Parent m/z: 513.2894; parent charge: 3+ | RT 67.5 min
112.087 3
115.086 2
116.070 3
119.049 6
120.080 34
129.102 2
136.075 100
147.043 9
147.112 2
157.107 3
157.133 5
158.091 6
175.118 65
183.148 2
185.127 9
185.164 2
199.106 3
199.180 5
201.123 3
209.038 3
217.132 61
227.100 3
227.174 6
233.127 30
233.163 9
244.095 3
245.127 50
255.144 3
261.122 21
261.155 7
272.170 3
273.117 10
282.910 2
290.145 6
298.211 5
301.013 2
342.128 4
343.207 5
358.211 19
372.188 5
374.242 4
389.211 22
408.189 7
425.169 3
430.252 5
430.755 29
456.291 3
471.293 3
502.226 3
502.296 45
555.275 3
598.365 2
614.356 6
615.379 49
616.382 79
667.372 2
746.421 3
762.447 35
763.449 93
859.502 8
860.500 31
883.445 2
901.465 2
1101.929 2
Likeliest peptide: LAILPEDTAGTLAPR
Chance of being right: 90%
PTMs: none; Chemical formula: C68H116N18O22; From protein: Methionyl-tRNA formyltransferase (fmt, A0A0K2G7B3); Residues whose order the peaks leave open: L1-A2, L4-E6, D7-A9, G10-T11
Fragment ions:
- y1, 175.118
- b2, 185.127
- y6, 614.356
- y1-NH3, 158.091
- a2, 157.133
- b3, 298.211
- y3, 343.207
- y4, 456.291
- imm R-NH3, 112.087
- y11-H2O²⁺, 555.275
- y2, 272.170
- y1-H2O, 157.107
- y2-NH3, 255.144
- y9, 901.465
Probably mixed in: YPFLLVDR, charge 2, m/z 511.78; its peaks: b2 261.122, y2 290.145, y3 389.211, b3 408.189, y4 502.296, y5 615.379, y6 762.447, y7 859.502

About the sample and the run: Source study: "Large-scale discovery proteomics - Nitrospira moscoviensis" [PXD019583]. Species of origin: Nitrospira moscoviensis. The sample: run type: fraction series; strain: M-1; genome: NZ_CP011801.1; material: cells; medium: NOB mineral salts medium with nitrite; setting: membrane bioreactor, steady state; extract: soluble protein fraction, high pH reversed-phase fractionated; fraction: high pH fraction 5. Proteolysis: trypsin. Acquisition instrument: Q Exactive.